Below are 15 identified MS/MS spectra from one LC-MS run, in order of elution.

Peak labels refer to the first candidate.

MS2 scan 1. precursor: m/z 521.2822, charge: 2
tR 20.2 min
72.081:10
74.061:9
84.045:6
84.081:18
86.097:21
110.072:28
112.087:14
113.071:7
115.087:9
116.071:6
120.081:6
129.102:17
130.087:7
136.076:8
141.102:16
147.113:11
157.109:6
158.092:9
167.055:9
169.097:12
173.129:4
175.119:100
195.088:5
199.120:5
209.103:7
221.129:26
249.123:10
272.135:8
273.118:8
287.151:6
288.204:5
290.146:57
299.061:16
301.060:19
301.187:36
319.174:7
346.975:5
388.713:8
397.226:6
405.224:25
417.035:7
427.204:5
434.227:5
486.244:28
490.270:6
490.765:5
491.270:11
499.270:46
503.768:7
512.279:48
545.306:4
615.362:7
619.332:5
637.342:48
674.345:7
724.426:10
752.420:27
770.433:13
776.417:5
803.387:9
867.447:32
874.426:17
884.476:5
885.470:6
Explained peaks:
- y1+, 175.119
- y2+, 290.146
- y3+, 427.204
- y5+, 637.342
- y5++, 319.174
- y6++, 397.226
- b2+, 249.123
- b3+, 405.224
- b5+, 615.362
- b6+, 752.420
- b7+, 867.447
- b7++, 434.227
- y1-H2O+, 157.109
- y1-NH3+, 158.092
- y2-H2O+, 272.135
- y2-NH3+, 273.118
- y5-H2O+, 619.332
- y6-NH3+, 776.417
- y6-NH3++, 388.713
- a1+, 74.061
- a2+, 221.129
- a6+, 724.426
- p-H2O++, 512.279
- imm. L/I, 86.097
- imm. H, 110.072
- imm. R-NH3, 112.087
- imm. F, 120.081
Assignment: TFRPLHDR (prob. 95%)
Formula: C46H72N16O12; Theoretical neutral mass: 1040.5516 Da; Error: -1.6 ppm; Observed mass: 1040.550 Da

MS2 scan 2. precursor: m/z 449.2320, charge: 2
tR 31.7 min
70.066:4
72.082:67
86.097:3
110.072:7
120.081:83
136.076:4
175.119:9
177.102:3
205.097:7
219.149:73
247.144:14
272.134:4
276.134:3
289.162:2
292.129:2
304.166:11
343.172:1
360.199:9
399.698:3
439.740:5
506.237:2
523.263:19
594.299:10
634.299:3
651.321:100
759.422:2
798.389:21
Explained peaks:
- y1+, 175.119
- y2+, 289.162
- y3+, 360.199
- y4+, 523.263
- y5+, 594.299
- y6+, 651.321
- y7+, 798.389
- y7++, 399.698
- b2+, 247.144
- b3+, 304.166
- y2-NH3+, 272.134
- y3-NH3+, 343.172
- y4-NH3+, 506.237
- y6-NH3+, 634.299
- a2+, 219.149
- internal FG-CO, 177.102
- internal FG, 205.097
- internal FGA, 276.134
- internal GAY, 292.129
- imm. V, 72.082
- imm. F, 120.081
- imm. Y, 136.076
Assignment: VFGAYANR (prob. 99%)
Formula: C41H60N12O11; Theoretical neutral mass: 896.4505 Da; Error: -1.1 ppm; Observed mass: 896.449 Da

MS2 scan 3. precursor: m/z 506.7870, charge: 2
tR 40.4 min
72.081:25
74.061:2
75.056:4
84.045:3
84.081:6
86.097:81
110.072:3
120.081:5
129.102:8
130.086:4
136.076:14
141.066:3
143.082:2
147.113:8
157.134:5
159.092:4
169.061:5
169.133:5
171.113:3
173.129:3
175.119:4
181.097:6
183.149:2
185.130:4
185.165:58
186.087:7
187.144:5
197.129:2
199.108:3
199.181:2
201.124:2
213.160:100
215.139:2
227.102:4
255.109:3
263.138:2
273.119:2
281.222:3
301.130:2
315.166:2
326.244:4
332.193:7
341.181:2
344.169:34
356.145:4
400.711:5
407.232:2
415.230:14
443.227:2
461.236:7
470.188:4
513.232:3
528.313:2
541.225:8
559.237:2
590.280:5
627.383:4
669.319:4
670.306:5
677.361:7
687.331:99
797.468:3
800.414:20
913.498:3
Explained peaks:
- y1+, 147.113
- y3+, 332.193
- y4+, 461.236
- y5+, 590.280
- y6+, 687.331
- y6++, 344.169
- y7+, 800.414
- y7++, 400.711
- y8+, 913.498
- b2+, 213.160
- b3+, 326.244
- y1-H2O+, 129.102
- y1-NH3+, 130.086
- y2-NH3+, 201.124
- y3-NH3+, 315.166
- y4-H2O+, 443.227
- y6-H2O+, 669.319
- y6-NH3+, 670.306
- a2+, 185.165
- internal NA, 186.087
- internal PE-CO, 199.108
- internal PE, 227.102
- internal PEE, 356.145
- internal PEEN, 470.188
- internal PEENA, 541.225
- imm. V, 72.081
- imm. E-H2O, 84.045
- imm. K-NH3, 84.081
- imm. L/I, 86.097
Assignment: VLIPEENAK (prob. 99%)
Formula: C45H77N11O15; Theoretical neutral mass: 1011.5601 Da; Error: -0.6 ppm; Observed mass: 1011.559 Da

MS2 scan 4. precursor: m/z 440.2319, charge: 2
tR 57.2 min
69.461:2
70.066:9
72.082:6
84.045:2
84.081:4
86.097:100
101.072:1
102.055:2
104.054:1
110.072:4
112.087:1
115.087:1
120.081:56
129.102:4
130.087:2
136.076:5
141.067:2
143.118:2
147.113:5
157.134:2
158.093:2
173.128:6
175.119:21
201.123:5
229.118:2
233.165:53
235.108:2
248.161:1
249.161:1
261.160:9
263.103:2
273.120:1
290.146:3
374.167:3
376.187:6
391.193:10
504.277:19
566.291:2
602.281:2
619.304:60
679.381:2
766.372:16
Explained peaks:
- y1+, 175.119
- y2+, 290.146
- y3+, 391.193
- y4+, 504.277
- y5+, 619.304
- y6+, 766.372
- b2+, 261.160
- b3+, 376.187
- y1-NH3+, 158.093
- y2-NH3+, 273.120
- y3-NH3+, 374.167
- y5-NH3+, 602.281
- a2+, 233.165
- internal DI-CO, 201.123
- internal DI, 229.118
- internal FD-CO, 235.108
- internal FD, 263.103
- imm. L/I, 86.097
- imm. R-NH3, 112.087
- imm. F, 120.081
Assignment: LFDITDR (prob. 99%)
Formula: C39H62N10O13; Theoretical neutral mass: 878.4498 Da; Error: -0.6 ppm; Observed mass: 878.449 Da

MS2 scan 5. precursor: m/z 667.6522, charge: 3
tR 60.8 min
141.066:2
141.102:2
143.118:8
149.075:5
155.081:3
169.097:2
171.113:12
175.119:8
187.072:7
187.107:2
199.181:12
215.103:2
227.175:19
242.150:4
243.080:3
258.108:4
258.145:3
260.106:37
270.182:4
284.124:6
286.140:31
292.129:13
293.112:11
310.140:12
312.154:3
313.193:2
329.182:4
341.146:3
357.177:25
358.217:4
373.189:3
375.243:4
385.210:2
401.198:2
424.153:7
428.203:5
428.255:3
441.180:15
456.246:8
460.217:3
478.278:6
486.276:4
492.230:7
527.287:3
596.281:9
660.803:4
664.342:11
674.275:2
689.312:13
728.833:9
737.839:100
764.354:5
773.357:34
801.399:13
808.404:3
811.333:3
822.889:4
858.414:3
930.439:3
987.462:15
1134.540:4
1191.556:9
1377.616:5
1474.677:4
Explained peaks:
- y1+, 175.119
- y4+, 478.278
- y6+, 664.342
- y7+, 801.399
- y8+, 930.439
- y9+, 987.462
- y10+, 1134.540
- y11+, 1191.556
- y11++, 596.281
- y12++, 660.803
- y13+, 1377.616
- y13++, 689.312
- y14+, 1474.677
- y14++, 737.839
- y15++, 773.357
- y16++, 822.889
- y17++, 858.414
- b2+, 187.072
- b3+, 286.140
- b4+, 357.177
- b5+, 456.246
- b6+, 527.287
- y14-H2O++, 728.833
- y15-H2O++, 764.354
- a3+, 258.145
- a4+, 329.182
- internal AP-CO, 141.102
- internal VA-CO, 143.118
- internal PG, 155.081
- internal AP, 169.097
- internal VA, 171.113
- internal DV-CO, 187.107
- internal DV, 215.103
- internal AVA, 242.150
- internal VAV, 270.182
- internal PGE, 284.124
- internal PGEG, 341.146
- internal DVAV, 385.210
Assignment: ADVAVAPGEGFGEHGEGFVR (prob. 99%)
Formula: C88H129N25O29; Theoretical neutral mass: 1999.9388 Da; Error: -2.0 ppm; Observed mass: 1999.935 Da

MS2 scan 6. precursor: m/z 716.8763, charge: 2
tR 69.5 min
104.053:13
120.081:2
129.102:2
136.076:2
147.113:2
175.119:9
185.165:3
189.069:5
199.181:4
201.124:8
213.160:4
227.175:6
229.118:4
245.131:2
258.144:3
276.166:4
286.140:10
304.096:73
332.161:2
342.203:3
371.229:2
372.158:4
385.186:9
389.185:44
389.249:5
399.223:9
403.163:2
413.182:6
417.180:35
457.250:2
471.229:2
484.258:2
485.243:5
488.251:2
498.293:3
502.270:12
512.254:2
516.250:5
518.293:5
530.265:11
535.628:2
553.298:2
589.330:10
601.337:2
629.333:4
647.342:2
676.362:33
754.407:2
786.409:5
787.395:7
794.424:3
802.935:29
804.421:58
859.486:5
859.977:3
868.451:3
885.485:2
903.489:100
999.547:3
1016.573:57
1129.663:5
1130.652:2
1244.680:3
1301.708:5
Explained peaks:
- y1+, 175.119
- y2+, 276.166
- y3+, 389.249
- y4+, 518.293
- y5+, 589.330
- y6+, 676.362
- y7+, 804.421
- y8+, 903.489
- y9+, 1016.573
- y10+, 1129.663
- y11+, 1244.680
- y12+, 1301.708
- b2+, 189.069
- b3+, 304.096
- b4+, 417.180
- b5+, 530.265
- b6+, 629.333
- y7-H2O+, 786.409
- y7-NH3+, 787.395
- y8-H2O+, 885.485
- y9-NH3+, 999.547
- b5-H2O+, 512.254
- a4+, 389.185
- a5+, 502.270
- a6+, 601.337
- internal IV-CO, 185.165
- internal II-CO, 199.181
- internal DI-CO, 201.124
- internal IV, 213.160
- internal II, 227.175
- internal DI, 229.118
- internal GDI, 286.140
- internal DII, 342.203
- internal GDII, 399.223
- imm. M, 104.053
Assignment: MGDIIVQSAELTR (prob. 99%)
Formula: C60H105N17O21S; Theoretical neutral mass: 1431.7392 Da; Error: -0.8 ppm; Observed mass: 1431.738 Da

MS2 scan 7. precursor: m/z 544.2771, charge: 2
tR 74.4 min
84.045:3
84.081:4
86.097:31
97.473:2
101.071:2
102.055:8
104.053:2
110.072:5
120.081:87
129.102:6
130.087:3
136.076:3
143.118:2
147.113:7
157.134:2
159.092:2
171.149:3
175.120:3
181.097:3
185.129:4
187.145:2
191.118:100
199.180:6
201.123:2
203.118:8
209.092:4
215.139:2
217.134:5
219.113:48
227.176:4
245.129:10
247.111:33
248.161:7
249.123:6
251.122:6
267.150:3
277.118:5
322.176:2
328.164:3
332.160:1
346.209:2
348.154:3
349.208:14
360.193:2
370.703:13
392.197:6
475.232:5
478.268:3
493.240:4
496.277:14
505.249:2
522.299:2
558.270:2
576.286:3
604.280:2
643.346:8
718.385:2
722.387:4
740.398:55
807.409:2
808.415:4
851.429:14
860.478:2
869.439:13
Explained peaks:
- y1+, 147.113
- y2+, 248.161
- y3+, 349.208
- y4+, 496.277
- y5+, 643.346
- y5++, 322.176
- y6+, 740.398
- y6++, 370.703
- y7+, 869.439
- b2+, 219.113
- b3+, 348.154
- y1-H2O+, 129.102
- y1-NH3+, 130.087
- y4-H2O+, 478.268
- y6-H2O+, 722.387
- y7-H2O+, 851.429
- a2+, 191.118
- internal PF-CO, 217.134
- internal PF, 245.129
- internal FT, 249.123
- internal FE, 277.118
- internal PFF, 392.197
- imm. E-H2O, 84.045
- imm. K-NH3, 84.081
- imm. E, 102.055
- imm. F, 120.081
Assignment: AFEPFFTTK (prob. 99%)
Formula: C54H74N10O14; Theoretical neutral mass: 1086.5386 Da; Error: +1.0 ppm; Observed mass: 1086.540 Da

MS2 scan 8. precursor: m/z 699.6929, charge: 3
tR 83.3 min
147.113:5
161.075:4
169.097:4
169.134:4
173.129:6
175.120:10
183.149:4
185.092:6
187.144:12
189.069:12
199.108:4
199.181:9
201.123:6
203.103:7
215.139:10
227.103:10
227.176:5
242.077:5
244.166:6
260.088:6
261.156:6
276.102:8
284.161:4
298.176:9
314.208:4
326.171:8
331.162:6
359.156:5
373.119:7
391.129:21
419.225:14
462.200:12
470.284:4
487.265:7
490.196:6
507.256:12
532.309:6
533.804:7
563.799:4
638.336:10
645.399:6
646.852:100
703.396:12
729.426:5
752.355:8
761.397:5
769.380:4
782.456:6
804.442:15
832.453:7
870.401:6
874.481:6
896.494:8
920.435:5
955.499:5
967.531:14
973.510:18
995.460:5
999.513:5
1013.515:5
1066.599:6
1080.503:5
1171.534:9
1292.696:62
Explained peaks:
- y1+, 147.113
- y3+, 261.156
- y5+, 419.225
- y6+, 532.309
- y7+, 645.399
- y8+, 782.456
- y9+, 896.494
- y10+, 967.531
- y11+, 1066.599
- y11++, 533.804
- y13+, 1292.696
- y13++, 646.852
- y14++, 703.396
- y16++, 804.442
- b2+, 189.069
- b3+, 276.102
- b4+, 391.129
- b5+, 490.196
- y13-NH3++, 638.336
- b4-H2O+, 373.119
- a2+, 161.075
- a5+, 462.200
- internal VT-CO, 173.129
- internal TT-H2O, 185.092
- internal TI-CO, 187.144
- internal PE-CO, 199.108
- internal LI-CO, 199.181
- internal VT, 201.123
- internal TT, 203.103
- internal TI, 215.139
- internal PE, 227.103
- internal LI, 227.176
- internal GSD-H2O, 242.077
- internal GSD, 260.088
- internal LIS, 314.208
- internal PEV, 326.171
- internal GSDV, 359.156
Assignment: MGSDVTTIPEVANHLISAGGK (prob. 99%)
Formula: C89H149N25O31S; Theoretical neutral mass: 2096.0572 Da; Error: -0.2 ppm; Observed mass: 2096.057 Da

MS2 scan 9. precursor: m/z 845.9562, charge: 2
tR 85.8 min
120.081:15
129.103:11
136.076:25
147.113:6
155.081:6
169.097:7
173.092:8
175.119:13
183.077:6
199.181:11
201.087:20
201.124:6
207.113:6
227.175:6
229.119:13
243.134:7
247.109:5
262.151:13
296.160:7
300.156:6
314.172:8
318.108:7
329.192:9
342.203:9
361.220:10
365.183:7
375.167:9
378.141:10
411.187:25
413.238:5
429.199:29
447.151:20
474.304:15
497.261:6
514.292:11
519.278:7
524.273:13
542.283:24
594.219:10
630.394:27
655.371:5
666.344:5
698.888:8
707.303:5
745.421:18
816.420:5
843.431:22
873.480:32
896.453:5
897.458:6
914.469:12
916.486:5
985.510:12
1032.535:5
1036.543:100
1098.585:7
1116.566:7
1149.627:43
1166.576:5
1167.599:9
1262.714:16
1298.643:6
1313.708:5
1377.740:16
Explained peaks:
- y1+, 175.119
- y2+, 262.151
- y3+, 361.220
- y4+, 474.304
- y6+, 630.394
- y7+, 745.421
- y8+, 873.480
- y9+, 1036.543
- y10+, 1149.627
- y11+, 1262.714
- y12+, 1377.740
- b2+, 201.087
- b3+, 314.172
- b4+, 429.199
- b5+, 542.283
- b6+, 655.371
- b2-H2O+, 183.077
- b3-H2O+, 296.160
- b4-H2O+, 411.187
- b5-H2O+, 524.273
- a2+, 173.092
- a5+, 514.292
- internal LI-CO, 199.181
- internal LD-CO, 201.124
- internal LI, 227.175
- internal LD, 229.119
- internal ALD, 300.156
- internal LDL, 342.203
- internal ALDL, 413.238
- imm. Y, 136.076
Assignment: EALDLIYQDGVIVSR (prob. 99%)
Formula: C75H123N19O25; Theoretical neutral mass: 1689.8938 Da; Error: +2.4 ppm; Observed mass: 1689.898 Da

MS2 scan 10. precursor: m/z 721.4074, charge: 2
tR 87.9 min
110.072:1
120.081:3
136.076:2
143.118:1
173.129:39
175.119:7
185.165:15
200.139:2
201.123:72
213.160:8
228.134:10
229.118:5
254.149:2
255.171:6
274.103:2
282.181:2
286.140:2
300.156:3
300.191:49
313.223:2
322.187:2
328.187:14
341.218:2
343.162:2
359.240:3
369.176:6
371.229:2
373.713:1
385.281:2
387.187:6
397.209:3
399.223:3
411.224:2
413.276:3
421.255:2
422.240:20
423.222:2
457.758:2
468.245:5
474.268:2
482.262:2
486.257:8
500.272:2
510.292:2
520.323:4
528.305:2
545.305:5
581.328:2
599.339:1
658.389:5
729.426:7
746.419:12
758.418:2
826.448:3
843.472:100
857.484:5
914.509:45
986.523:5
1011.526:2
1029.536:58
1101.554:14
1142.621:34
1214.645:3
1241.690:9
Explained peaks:
- y1+, 175.119
- y2+, 322.187
- y3+, 421.255
- y4+, 520.323
- y6+, 746.419
- y6++, 373.713
- y7+, 843.472
- y7++, 422.240
- y8+, 914.509
- y8++, 457.758
- y9+, 1029.536
- y10+, 1142.621
- y11+, 1241.690
- b2+, 201.123
- b3+, 300.191
- b4+, 413.276
- b5+, 528.305
- b6+, 599.339
- y7-NH3+, 826.448
- y9-H2O+, 1011.526
- b3-H2O+, 282.181
- b5-H2O+, 510.292
- b6-H2O+, 581.328
- a2+, 173.129
- a4+, 385.281
- internal IV-CO, 185.165
- internal IV, 213.160
- internal ID, 229.118
- internal IDA, 300.156
- internal VID, 328.187
- internal IDAP, 397.209
- internal VIDA, 399.223
- internal PPEV, 423.222
- imm. F, 120.081
Assignment: SIVIDAPPEVVFR (prob. 99%)
Formula: C67H108N16O19; Theoretical neutral mass: 1440.7977 Da; Error: +1.8 ppm; Observed mass: 1440.800 Da

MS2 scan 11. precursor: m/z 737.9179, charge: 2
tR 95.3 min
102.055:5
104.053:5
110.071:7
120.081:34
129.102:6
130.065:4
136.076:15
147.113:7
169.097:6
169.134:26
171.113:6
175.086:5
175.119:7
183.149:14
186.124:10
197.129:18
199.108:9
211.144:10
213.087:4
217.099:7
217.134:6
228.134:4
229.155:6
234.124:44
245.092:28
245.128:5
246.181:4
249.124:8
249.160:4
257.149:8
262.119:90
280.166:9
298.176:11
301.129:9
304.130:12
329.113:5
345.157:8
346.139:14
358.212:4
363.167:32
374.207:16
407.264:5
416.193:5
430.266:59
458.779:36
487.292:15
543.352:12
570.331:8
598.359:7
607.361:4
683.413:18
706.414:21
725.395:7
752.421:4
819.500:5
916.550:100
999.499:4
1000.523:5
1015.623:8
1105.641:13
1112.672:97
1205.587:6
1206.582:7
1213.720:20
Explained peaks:
- y1+, 147.113
- y2+, 246.181
- y4+, 430.266
- y5+, 543.352
- y6+, 706.414
- y7+, 819.500
- y8+, 916.550
- y8++, 458.779
- y9+, 1015.623
- y10+, 1112.672
- y11+, 1213.720
- y11++, 607.361
- b2+, 262.119
- b3+, 363.167
- y1-H2O+, 129.102
- y2-NH3+, 229.155
- y11-H2O++, 598.359
- b2-NH3+, 245.092
- b3-H2O+, 345.157
- b3-NH3+, 346.139
- a2+, 234.124
- internal PV-CO, 169.134
- internal TP-CO, 171.113
- internal PI-CO, 183.149
- internal PV, 197.129
- internal TP, 199.108
- internal PI, 211.144
- internal FT, 249.124
- internal TPV-H2O, 280.166
- internal TPV, 298.176
- internal PIY, 374.207
- internal PVPI, 407.264
- internal PIYL, 487.292
- internal PVPIY, 570.331
- internal PVPIYL, 683.413
- imm. F, 120.081
- imm. Y, 136.076
Assignment: NFTPVPIYLPSVK (prob. 99%)
Formula: C72H111N15O18; Theoretical neutral mass: 1473.8232 Da; Error: -1.3 ppm; Observed mass: 1473.821 Da

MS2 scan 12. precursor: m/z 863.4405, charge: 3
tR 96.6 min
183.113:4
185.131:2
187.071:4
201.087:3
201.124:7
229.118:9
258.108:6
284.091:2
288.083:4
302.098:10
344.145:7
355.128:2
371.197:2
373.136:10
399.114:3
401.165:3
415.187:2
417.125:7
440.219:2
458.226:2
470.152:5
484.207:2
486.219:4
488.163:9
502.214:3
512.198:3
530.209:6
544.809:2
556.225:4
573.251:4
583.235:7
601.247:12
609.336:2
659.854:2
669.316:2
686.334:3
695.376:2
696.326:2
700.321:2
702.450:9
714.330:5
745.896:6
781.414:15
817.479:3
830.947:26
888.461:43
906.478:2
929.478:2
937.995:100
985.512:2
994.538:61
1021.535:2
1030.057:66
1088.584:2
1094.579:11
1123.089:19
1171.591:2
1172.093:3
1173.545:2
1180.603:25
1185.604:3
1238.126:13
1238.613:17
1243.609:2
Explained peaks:
- y6+, 702.450
- y7+, 817.479
- y9++, 544.809
- y11++, 659.854
- y12++, 695.376
- y13++, 745.896
- y14++, 781.414
- y15++, 830.947
- y16++, 888.461
- y17++, 937.995
- y18++, 994.538
- y19++, 1030.057
- y20++, 1094.579
- y21++, 1123.089
- y22++, 1180.603
- y23++, 1238.126
- b2+, 229.118
- b3+, 344.145
- b4+, 401.165
- b5+, 530.209
- b6+, 601.247
- b7+, 714.330
- y17-NH3++, 929.478
- y19-NH3++, 1021.535
- y22-H2O++, 1171.591
- y22-NH3++, 1172.093
- b5-H2O+, 512.198
- b6-H2O+, 583.235
- b7-H2O+, 696.326
- a2+, 201.124
- a5+, 502.214
- a6+, 573.251
- a7+, 686.334
- internal GE, 187.071
- internal EA, 201.087
- internal GEA, 258.108
- internal DDG, 288.083
- internal DGE, 302.098
- internal DGEA, 373.136
- internal DDGE, 417.125
Assignment: LDDGEAIVDVATATERDDVLLTTR (prob. 99%)
Formula: C108H182N30O43; Theoretical neutral mass: 2587.2977 Da; Error: +0.8 ppm; Observed mass: 2587.300 Da

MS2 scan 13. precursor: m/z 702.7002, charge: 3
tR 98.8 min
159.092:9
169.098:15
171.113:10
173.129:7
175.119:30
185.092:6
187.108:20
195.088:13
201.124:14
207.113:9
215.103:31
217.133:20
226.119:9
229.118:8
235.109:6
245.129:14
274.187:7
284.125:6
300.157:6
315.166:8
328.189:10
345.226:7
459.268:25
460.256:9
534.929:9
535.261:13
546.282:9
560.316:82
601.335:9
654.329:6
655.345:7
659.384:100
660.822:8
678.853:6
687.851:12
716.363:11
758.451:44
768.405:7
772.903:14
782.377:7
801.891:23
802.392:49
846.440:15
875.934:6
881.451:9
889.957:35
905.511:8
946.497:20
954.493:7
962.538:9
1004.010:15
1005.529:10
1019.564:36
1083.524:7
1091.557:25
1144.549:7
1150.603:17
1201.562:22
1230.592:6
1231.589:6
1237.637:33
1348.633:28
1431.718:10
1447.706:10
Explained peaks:
- y1+, 175.119
- y2+, 274.187
- y3+, 345.226
- y4+, 459.268
- y5+, 560.316
- y6+, 659.384
- y7+, 758.451
- y9+, 962.538
- y10+, 1019.564
- y11+, 1150.603
- y12+, 1237.637
- y13++, 687.851
- y14+, 1431.718
- y14++, 716.363
- y15++, 772.903
- y16++, 846.440
- y17++, 889.957
- y18++, 946.497
- y19++, 1004.010
- b2+, 215.103
- b3+, 328.189
- b11+, 1144.549
- b12+, 1201.562
- b13+, 1348.633
- b14+, 1447.706
- y13-H2O++, 678.853
- b10-H2O++, 535.261
- a2+, 187.108
- internal IG, 171.113
- internal LS-CO, 173.129
- internal GH, 195.088
- internal LS, 201.124
- internal SF-CO, 207.113
- internal DL, 229.118
- internal SF, 235.109
- internal VTN, 315.166
Assignment: VDLSFIGHSMGGFVVTNAVR (prob. 99%)
Formula: C94H148N26O27S; Theoretical neutral mass: 2105.0728 Da; Error: +2.8 ppm; Observed mass: 2105.079 Da

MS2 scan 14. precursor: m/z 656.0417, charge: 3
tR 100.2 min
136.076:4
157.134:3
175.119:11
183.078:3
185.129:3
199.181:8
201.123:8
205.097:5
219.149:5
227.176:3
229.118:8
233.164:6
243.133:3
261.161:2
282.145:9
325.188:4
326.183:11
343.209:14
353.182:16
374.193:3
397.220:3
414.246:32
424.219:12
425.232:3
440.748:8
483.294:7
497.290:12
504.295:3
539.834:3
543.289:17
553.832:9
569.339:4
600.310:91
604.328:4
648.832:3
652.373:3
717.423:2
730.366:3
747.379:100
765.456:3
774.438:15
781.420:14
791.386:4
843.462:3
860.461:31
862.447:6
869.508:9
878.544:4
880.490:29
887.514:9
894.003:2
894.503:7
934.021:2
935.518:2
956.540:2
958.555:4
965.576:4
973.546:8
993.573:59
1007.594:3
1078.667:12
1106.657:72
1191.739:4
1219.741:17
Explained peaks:
- y1+, 175.119
- y3+, 343.209
- y4+, 414.246
- y5+, 543.289
- y6+, 600.310
- y7+, 747.379
- y7++, 374.193
- y8+, 860.461
- y9+, 973.546
- y16++, 869.508
- y17++, 934.021
- b2+, 229.118
- b5+, 569.339
- b7+, 781.420
- b8+, 880.490
- b8++, 440.748
- b9+, 993.573
- b9++, 497.290
- b10+, 1106.657
- b10++, 553.832
- b11+, 1219.741
- y3-NH3+, 326.183
- y4-NH3+, 397.220
- b6-NH3++, 325.188
- a2+, 201.123
- a9+, 965.576
- a10+, 1078.667
- a11+, 1191.739
- internal LA-CO, 157.134
- internal LA, 185.129
- internal LL-CO, 199.181
- internal FG, 205.097
- internal LL, 227.176
- internal IF-CO, 233.164
- internal EL, 243.133
- internal IF, 261.161
Assignment: VELARPDVLLIFGEAPAR (prob. 99%)
Formula: C90H148N24O25; Theoretical neutral mass: 1965.1047 Da; Error: -0.7 ppm; Observed mass: 1965.103 Da

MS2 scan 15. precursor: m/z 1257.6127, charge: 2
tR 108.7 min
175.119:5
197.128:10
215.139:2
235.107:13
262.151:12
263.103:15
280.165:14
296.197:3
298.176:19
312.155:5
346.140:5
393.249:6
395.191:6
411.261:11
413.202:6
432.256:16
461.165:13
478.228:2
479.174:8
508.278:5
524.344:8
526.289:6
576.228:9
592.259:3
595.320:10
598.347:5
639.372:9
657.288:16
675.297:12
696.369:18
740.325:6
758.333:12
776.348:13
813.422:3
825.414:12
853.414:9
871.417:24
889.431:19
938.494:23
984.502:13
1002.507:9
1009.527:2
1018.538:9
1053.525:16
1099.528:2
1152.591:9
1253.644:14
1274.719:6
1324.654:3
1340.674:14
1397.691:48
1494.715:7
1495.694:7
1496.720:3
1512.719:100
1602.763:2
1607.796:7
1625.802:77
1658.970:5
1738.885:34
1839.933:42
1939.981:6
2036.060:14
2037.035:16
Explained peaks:
- y1+, 175.119
- y2+, 262.151
- y4+, 432.256
- y5+, 595.320
- y6+, 696.369
- y7+, 825.414
- y8+, 938.494
- y9+, 1053.525
- y10+, 1152.591
- y11+, 1253.644
- y12+, 1340.674
- y13+, 1397.691
- y14+, 1512.719
- y15+, 1625.802
- y16+, 1738.885
- y17+, 1839.933
- y19+, 2036.060
- y19++, 1018.538
- b2+, 263.103
- b4+, 479.174
- b5+, 576.228
- b6+, 675.297
- b7+, 776.348
- b8+, 889.431
- b9+, 1002.507
- y14-H2O+, 1494.715
- y14-NH3+, 1495.694
- y15-H2O+, 1607.796
- y19-H2O++, 1009.527
- b3-H2O+, 346.140
- b4-H2O+, 461.165
- b6-H2O+, 657.288
- b7-H2O+, 758.333
- b8-H2O+, 871.417
- b9-H2O+, 984.502
- b10-H2O+, 1099.528
- a2+, 235.107
- internal PV, 197.128
- internal TL, 215.139
- internal PVT-H2O, 280.165
- internal PVT, 298.176
- internal DPV, 312.155
- internal PVTL, 411.261
- internal TDPV, 413.202
- internal PVTLL, 524.344
- internal PVTLLD, 639.372
Assignment: DFTDPVTLLDGSTVDLETYGISR (prob. 99%)
Formula: C110H172N26O41; Theoretical neutral mass: 2513.2173 Da; Error: -2.6 ppm; Observed mass: 2513.211 Da

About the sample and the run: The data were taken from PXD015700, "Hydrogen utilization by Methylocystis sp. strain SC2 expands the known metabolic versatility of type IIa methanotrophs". Species sampled: Methylocystis hydrogenophila. Sample conditions: strain: SC2; material: cells. Digestion of the proteins employed trypsin. Which instrument? Q Exactive.